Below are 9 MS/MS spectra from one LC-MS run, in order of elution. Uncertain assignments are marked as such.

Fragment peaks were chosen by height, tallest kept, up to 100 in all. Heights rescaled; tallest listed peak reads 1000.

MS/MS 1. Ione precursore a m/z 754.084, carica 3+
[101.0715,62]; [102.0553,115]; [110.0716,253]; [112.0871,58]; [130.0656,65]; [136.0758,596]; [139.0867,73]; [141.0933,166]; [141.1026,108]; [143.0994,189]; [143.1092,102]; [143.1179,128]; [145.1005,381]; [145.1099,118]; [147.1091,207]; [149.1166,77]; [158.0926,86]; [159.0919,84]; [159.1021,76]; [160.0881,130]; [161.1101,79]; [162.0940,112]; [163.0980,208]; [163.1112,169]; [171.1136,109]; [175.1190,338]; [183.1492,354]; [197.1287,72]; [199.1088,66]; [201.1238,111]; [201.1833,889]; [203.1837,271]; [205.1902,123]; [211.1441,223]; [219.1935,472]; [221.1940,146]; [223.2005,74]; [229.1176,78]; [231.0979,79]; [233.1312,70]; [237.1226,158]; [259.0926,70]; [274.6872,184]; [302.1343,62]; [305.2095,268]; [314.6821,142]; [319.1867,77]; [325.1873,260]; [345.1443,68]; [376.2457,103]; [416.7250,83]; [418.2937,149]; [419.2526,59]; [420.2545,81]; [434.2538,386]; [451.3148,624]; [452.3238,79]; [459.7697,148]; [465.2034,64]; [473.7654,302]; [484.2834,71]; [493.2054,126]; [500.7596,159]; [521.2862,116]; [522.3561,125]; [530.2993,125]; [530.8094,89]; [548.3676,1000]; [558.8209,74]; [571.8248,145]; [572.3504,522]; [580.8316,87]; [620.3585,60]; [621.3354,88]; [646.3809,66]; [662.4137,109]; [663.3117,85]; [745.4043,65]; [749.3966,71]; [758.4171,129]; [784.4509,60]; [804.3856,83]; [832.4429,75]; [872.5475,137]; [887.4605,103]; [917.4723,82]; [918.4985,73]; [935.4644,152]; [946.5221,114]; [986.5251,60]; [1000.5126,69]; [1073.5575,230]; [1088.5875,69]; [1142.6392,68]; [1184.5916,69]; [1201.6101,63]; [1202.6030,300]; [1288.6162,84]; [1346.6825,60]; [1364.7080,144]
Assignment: VAPEEHPTLLTEAPLNPK(+304.21)
Probability correct: 0.65
Could also be: something unlisted, probability 0.35
Observed mass: 2259.230 Da
Fragment matches:
451.3148 → y1
548.3676 → y2
274.6872 → y2^2
662.4137 → y3
872.5475 → y5
171.1136 → b2
663.3117 → b6
143.1179 → a2
102.0553 → immonium E
110.0716 → immonium H
305.2095 → cleaved tag

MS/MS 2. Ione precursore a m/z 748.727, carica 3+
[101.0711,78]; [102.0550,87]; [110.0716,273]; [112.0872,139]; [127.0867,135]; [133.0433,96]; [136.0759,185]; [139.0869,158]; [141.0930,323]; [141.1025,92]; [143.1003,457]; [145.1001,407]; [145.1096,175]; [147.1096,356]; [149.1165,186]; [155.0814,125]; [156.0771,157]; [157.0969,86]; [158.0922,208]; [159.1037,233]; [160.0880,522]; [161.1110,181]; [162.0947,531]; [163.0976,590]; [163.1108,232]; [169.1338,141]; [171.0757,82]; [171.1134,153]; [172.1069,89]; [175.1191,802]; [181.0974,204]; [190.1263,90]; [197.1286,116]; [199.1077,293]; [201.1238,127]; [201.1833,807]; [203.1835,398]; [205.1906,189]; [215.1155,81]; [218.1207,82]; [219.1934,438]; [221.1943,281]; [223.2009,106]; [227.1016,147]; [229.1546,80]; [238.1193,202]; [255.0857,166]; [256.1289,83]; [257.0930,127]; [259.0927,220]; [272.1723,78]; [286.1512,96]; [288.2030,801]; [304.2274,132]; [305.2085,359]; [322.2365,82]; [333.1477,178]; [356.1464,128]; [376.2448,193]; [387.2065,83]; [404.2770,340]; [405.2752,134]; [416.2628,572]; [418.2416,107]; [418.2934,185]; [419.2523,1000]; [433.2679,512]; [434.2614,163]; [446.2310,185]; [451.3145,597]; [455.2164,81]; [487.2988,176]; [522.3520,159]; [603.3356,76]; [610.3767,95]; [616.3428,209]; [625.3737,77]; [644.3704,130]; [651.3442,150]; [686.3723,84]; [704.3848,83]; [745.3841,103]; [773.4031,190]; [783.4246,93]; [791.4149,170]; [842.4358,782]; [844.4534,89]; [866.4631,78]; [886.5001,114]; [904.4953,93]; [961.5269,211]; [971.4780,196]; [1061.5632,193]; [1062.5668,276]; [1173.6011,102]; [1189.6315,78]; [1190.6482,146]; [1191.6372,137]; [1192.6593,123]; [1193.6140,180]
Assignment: (+304.21)-NPSTSLGPTLEPEEVVNR as its M+1 isotope
Probability correct: 0.99
Formula: C89[13C]7H159N26[15N]O34 | Protein match: Estradiol 17-beta-dehydrogenase 11 (HSD17B11, Q8NBQ5) | Residues: 228-245 | Species: Homo sapiens | Observed mass: 2243.159 Da (M+1 peak)
Fragment matches:
175.1191 → y1
487.2988 → y4
616.3428 → y5
745.3841 → y6
842.4358 → y7
971.4780 → y8
419.2523 → b1
603.3356 → b3
704.3848 → b4
791.4149 → b5
904.4953 → b6
961.5269 → b7
158.0922 → y1-NH3
686.3723 → b4-H2O
773.4031 → b5-H2O
886.5001 → b6-H2O
238.1193 → int GPT-H2O
256.1289 → int GPT
356.1464 → int EPE
455.2164 → int PEEV
102.0550 → immonium E
112.0872 → immonium R-NH3

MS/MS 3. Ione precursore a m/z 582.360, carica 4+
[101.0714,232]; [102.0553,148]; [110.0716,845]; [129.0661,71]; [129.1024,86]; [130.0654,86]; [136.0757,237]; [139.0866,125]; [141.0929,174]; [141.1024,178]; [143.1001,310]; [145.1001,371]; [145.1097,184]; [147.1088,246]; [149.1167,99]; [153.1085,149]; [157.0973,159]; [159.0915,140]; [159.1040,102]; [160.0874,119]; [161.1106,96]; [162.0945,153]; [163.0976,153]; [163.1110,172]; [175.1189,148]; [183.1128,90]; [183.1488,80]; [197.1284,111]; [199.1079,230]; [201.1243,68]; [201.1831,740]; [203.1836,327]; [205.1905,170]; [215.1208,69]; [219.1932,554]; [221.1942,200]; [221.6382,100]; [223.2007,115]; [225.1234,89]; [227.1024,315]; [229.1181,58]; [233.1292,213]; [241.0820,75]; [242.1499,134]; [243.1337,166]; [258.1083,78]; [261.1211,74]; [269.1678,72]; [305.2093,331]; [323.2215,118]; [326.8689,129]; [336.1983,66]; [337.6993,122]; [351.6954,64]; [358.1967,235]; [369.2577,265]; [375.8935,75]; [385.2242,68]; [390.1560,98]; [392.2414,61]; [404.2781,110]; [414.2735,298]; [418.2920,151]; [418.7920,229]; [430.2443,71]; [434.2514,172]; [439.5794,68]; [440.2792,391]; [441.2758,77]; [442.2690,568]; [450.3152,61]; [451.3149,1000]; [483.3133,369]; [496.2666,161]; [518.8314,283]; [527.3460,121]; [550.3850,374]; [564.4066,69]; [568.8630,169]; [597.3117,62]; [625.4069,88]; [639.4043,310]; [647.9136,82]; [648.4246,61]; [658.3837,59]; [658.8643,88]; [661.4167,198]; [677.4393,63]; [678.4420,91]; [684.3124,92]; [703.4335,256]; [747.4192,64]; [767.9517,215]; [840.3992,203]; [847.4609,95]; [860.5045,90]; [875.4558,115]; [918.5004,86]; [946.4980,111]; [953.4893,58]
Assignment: (+304.21)-K(+304.21)VEAQLQELQVK(+304.21) as its M+1 isotope
Probability correct: 0.99
Formula: C83[13C]21H181N26[15N]3O29 | Protein match: Myosin-9 (MYH9, P35579) | Residues: 1249-1260 | Species: Homo sapiens | Observed mass: 2325.411 Da (M+1 peak)
Fragment matches:
451.3149 → y1
550.3850 → y2
678.4420 → y3
369.2577 → b1^2
418.7920 → b2^2
483.3133 → b3^2
518.8314 → b4^2
639.4043 → b6^2
703.4335 → b7^2
767.9517 → b8^2
661.4167 → y3-NH3
101.0714 → immonium Q
102.0553 → immonium E
305.2093 → cleaved tag

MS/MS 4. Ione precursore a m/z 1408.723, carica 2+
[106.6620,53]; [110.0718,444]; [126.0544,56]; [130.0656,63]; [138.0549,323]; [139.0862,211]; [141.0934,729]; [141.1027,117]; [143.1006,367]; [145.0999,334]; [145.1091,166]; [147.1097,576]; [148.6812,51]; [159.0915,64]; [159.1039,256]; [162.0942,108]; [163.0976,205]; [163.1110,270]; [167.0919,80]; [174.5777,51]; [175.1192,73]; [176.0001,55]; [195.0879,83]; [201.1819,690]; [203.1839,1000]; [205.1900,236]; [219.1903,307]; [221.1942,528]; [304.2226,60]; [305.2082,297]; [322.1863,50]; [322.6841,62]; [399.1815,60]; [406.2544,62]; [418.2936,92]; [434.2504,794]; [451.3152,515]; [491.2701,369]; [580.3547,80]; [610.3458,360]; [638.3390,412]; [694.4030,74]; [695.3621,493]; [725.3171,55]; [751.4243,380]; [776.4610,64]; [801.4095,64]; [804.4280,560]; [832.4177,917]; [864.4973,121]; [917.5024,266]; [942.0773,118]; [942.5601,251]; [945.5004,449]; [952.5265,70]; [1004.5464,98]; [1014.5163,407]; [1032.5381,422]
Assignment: (+304.21)-EGFGHLSPTGTTEFWLGNEK(+304.21) as its M+1 isotope
Probability correct: 0.99
Formula: C114[13C]14H191N31[15N]2O38 | Protein match: Fibrinogen gamma chain (FGG, P02679) | Residues: 239-258 | Species: Homo sapiens | Observed mass: 2815.431 Da (M+1 peak)
Fragment matches:
451.3152 → y1
580.3547 → y2
694.4030 → y3
751.4243 → y4
864.4973 → y5
434.2504 → b1
491.2701 → b2
638.3390 → b3
695.3621 → b4
832.4177 → b5
945.5004 → b6
1032.5381 → b7
1014.5163 → b7-H2O
406.2544 → a1
610.3458 → a3
804.4280 → a5
917.5024 → a6
167.0919 → int GH-CO
195.0879 → int GH
110.0718 → immonium H
159.0915 → immonium W
305.2082 → cleaved tag

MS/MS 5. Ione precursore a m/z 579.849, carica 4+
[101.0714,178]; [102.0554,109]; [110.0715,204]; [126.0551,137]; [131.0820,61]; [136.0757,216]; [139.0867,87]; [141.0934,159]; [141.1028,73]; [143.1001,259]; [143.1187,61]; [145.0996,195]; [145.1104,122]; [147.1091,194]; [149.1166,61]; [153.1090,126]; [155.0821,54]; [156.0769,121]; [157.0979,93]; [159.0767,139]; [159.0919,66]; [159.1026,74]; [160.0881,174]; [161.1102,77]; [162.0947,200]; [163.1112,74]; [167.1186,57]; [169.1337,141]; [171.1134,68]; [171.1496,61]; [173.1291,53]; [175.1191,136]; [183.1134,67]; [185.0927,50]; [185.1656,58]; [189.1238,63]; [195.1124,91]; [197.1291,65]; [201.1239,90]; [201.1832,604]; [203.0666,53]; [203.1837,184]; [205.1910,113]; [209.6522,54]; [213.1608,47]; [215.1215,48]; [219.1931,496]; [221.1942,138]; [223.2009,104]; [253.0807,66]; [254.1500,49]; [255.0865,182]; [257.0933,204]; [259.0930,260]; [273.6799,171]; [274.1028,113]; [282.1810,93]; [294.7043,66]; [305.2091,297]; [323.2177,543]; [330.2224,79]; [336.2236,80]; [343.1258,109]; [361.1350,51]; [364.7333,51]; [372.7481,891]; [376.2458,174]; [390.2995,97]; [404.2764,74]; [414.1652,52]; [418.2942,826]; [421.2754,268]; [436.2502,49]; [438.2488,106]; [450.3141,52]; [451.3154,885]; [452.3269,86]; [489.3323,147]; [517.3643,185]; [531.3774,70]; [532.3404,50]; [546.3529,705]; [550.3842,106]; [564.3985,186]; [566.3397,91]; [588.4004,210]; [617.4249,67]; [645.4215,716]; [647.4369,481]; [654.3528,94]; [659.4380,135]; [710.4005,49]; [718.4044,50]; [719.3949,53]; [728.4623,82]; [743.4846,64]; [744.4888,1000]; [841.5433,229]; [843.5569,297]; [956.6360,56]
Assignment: (+304.21)-IQVVVLSASDASPPPVK(+304.21) as its M+1 isotope
Probability correct: 0.99
Formula: C91[13C]14H179N25[15N]2O30 | Protein match: Basement membrane-specific heparan sulfate proteoglycan core protein (HSPG2, P98160) | Residues: 2038-2054 | Species: Homo sapiens | Observed mass: 2315.367 Da (M+1 peak)
Fragment matches:
451.3154 → y1
550.3842 → y2
647.4369 → y3
372.7481 → y4^2
841.5433 → y5
421.2754 → y5^2
418.2942 → b1
546.3529 → b2
645.4215 → b3
744.4888 → b4
843.5569 → b5
956.6360 → b6
390.2995 → a1
617.4249 → a3
274.1028 → int ASD
361.1350 → int SASD
101.0714 → immonium Q
305.2091 → cleaved tag

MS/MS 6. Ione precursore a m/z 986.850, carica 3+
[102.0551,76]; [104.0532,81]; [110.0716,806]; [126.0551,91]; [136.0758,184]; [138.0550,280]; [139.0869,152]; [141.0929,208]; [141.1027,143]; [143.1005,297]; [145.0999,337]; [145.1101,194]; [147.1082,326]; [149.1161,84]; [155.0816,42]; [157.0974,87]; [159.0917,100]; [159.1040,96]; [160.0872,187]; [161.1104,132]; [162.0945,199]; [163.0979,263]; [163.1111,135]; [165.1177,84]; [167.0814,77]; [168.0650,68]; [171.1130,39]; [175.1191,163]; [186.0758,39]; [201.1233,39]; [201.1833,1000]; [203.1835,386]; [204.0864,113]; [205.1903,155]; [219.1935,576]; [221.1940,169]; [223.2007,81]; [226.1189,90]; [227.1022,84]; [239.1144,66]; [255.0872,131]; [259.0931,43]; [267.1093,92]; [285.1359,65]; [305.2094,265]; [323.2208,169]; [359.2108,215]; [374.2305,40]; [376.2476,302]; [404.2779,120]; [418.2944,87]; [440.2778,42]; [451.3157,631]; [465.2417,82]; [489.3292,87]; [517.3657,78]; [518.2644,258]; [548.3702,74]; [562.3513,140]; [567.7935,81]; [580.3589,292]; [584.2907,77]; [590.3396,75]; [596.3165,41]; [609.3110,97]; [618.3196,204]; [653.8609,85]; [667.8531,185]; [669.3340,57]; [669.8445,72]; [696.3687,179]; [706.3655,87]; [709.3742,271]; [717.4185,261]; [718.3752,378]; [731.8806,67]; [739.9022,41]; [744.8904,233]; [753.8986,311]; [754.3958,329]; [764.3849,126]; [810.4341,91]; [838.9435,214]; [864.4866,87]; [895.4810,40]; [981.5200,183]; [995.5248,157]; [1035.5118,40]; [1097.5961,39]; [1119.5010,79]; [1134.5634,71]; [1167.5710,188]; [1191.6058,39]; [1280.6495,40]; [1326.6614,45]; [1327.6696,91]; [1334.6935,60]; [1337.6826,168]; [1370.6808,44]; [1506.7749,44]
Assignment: (+304.21)-ALC(+57.02)DRDVTVTAIGIGDMFHEK(+304.21) as its M+2 isotope
Probability correct: 0.99
Formula: C114[13C]14H210N34[15N]2O39S2 | Protein match: Collagen alpha-2(VI) chain (COL6A2, P12110) | Residues: 746-766 | Species: Homo sapiens | Observed mass: 2957.528 Da (M+2 peak)
Fragment matches:
451.3157 → y1
580.3589 → y2
717.4185 → y3
359.2108 → y3^2
864.4866 → y4
995.5248 → y5
1167.5710 → y7
584.2907 → y7^2
1280.6495 → y8
1337.6826 → y9
669.3340 → y9^2
376.2476 → b1
489.3292 → b2
764.3849 → b4
1035.5118 → b6
518.2644 → b6^2
1134.5634 → b7
567.7935 → b7^2
618.3196 → b8^2
1334.6935 → b9
667.8531 → b9^2
718.3752 → b10^2
1506.7749 → b11
753.8986 → b11^2
810.4341 → b12^2
838.9435 → b13^2
895.4810 → b14^2
981.5200 → b16^2
562.3513 → y2-H2O
609.3110 → b8-H2O^2
709.3742 → b10-H2O^2
744.8904 → b11-H2O^2
171.1130 → int IG
201.1233 → int VT
239.1144 → int HE-CO
267.1093 → int HE
102.0551 → immonium E
104.0532 → immonium M
110.0716 → immonium H
305.2094 → cleaved tag
754.3958 → b11^2 13C

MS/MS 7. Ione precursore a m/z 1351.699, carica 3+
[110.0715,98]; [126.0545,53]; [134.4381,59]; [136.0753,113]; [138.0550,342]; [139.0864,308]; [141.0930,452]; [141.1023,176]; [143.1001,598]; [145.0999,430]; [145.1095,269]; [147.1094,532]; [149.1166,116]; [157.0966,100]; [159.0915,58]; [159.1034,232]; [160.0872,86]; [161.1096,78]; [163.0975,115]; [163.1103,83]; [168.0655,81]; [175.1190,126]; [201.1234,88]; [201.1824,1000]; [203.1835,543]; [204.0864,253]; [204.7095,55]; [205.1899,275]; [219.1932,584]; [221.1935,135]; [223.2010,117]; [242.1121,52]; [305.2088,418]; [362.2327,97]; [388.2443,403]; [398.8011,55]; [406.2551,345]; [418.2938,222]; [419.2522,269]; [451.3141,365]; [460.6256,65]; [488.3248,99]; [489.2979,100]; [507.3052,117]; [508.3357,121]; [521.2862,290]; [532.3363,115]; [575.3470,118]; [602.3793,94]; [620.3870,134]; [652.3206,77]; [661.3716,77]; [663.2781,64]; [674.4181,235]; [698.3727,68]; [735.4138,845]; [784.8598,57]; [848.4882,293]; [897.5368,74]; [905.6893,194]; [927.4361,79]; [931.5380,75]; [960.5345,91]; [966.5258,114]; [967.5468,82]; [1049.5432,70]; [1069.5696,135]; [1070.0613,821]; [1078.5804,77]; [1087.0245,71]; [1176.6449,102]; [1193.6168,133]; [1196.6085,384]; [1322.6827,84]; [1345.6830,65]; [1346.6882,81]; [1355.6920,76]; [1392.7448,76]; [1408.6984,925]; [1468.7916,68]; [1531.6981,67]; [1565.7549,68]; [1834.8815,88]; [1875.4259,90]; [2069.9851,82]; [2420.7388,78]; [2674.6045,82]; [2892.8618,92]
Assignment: (+304.21)-TTIDLTEDENQYSIGNLK(+304.21)PDTEYEVSLISR as its M+1 isotope
Probability correct: 0.90
Formula: C162[13C]14H283N43[15N]2O63 | Protein match: Tenascin (TNC, P24821) | Residues: 847-876 | Species: Homo sapiens | Observed mass: 4052.075 Da (M+1 peak)
Fragment matches:
175.1190 → y1
488.3248 → y4
575.3470 → y5
674.4181 → y6
966.5258 → y8
1196.6085 → y10
1408.6984 → y12
406.2551 → b1
507.3052 → b2
620.3870 → b3
735.4138 → b4
848.4882 → b5
1078.5804 → b7
1193.6168 → b8
1322.6827 → b9
489.2979 → b2-H2O
602.3793 → b3-H2O
931.5380 → b6-H2O
1345.6830 → prec-NH3^3
136.0753 → immonium Y
305.2088 → cleaved tag

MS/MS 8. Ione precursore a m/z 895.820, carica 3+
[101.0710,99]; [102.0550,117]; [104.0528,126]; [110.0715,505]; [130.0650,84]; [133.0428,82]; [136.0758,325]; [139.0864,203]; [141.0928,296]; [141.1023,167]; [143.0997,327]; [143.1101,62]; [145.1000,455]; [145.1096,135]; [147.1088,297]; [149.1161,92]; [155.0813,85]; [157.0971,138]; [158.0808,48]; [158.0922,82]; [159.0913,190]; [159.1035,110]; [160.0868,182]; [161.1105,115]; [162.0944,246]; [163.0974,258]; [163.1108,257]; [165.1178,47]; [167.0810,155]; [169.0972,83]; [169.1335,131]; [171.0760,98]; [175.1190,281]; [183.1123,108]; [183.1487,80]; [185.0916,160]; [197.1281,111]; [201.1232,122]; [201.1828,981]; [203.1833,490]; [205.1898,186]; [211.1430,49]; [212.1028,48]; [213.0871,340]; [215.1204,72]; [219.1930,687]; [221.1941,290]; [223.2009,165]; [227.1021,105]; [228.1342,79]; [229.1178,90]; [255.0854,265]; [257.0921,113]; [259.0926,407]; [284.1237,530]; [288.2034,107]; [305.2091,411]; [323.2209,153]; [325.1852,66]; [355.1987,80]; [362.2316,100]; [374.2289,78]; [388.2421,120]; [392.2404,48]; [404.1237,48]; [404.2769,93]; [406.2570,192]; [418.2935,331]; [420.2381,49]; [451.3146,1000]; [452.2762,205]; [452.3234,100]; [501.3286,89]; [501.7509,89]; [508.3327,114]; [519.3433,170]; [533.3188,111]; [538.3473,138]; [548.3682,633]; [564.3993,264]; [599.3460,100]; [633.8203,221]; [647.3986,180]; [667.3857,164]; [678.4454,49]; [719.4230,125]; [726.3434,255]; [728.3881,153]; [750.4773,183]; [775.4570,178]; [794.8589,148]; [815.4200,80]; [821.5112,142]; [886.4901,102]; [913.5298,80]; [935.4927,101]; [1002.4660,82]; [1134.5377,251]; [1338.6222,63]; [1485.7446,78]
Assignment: (+304.21)-TIQQC(+57.02)C(+57.02)ENILLNAAWLK(+304.21) as its M+2 isotope
Probability correct: 0.80
Could also be: (+304.21)-TIQQC(+57.02)C(+57.02)ENILLN(+0.98)AAWLK(+304.21) as its M+1 isotope, probability 0.10
Deamidation and a 13C precursor both add about 1 Da.
Protein match: Puromycin-sensitive aminopeptidase (NPEPPS, P55786) | Residues: 883-899 | Species: Homo sapiens | Observed mass: 2684.438 Da (M+2 peak)
Fragment matches (top candidate):
451.3146 → y1
564.3993 → y2
750.4773 → y3
821.5112 → y4
406.2570 → b1
519.3433 → b2
647.3986 → b3
775.4570 → b4
935.4927 → b5
501.3286 → b2-H2O
101.0710 → immonium Q
102.0550 → immonium E
133.0428 → immonium C(cam)
159.0913 → immonium W
305.2091 → cleaved tag

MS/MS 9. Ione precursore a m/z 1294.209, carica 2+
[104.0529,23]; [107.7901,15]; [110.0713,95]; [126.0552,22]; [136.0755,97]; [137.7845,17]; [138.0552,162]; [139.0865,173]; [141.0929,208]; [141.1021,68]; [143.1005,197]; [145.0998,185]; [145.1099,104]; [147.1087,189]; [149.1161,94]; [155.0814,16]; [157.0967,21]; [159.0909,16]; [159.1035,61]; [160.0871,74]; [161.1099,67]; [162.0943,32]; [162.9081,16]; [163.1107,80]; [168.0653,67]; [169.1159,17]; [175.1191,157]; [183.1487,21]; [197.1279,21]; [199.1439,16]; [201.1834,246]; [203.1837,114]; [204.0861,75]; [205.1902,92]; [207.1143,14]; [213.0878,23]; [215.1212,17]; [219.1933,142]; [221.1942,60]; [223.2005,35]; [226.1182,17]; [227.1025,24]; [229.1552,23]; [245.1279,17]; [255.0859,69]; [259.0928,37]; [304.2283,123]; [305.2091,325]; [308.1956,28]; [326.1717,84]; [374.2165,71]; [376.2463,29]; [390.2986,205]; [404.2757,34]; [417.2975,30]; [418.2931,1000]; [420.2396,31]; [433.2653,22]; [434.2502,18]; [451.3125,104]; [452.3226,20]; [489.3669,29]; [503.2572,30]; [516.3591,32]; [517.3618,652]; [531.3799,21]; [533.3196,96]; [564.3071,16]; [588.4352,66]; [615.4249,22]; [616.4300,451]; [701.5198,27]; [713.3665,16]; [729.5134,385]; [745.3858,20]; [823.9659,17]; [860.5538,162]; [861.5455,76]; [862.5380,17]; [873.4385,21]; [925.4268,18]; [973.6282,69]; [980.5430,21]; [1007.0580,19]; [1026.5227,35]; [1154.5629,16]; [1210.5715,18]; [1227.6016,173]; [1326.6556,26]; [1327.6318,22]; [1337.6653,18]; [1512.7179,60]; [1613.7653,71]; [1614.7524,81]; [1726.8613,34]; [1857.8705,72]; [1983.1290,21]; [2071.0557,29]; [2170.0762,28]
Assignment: (+304.21)-IVVLMLTGEVPEQQLEEAQR as its M+1 isotope
Probability correct: 0.99
Formula: C106[13C]7H192N29[15N]O36S | Protein match: Collagen alpha-3(VI) chain (COL6A3, P12111) | Residues: 2738-2757 | Species: Homo sapiens | Observed mass: 2586.403 Da (M+1 peak)
Fragment matches:
175.1191 → y1
374.2165 → y3
503.2572 → y4
745.3858 → y6
873.4385 → y7
1227.6016 → y10
1326.6556 → y11
1512.7179 → y13
1613.7653 → y14
1726.8613 → y15
1857.8705 → y16
418.2931 → b1
517.3618 → b2
616.4300 → b3
729.5134 → b4
860.5538 → b5
973.6282 → b6
1210.5715 → y10-NH3
1026.5227 → y18-H2O^2
390.2986 → a1
489.3669 → a2
588.4352 → a3
701.5198 → a4
197.1279 → int VP
199.1439 → int VV
227.1025 → int PE
259.0928 → int EE
326.1717 → int EVP
104.0529 → immonium M
305.2091 → cleaved tag

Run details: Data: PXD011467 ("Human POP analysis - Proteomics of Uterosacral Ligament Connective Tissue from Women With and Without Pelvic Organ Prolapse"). Organism of origin: Homo sapiens. Sample details: material: uterosacral ligament connective tissue. The digest was prepared with trypsin. Note that the instrument was Q Exactive.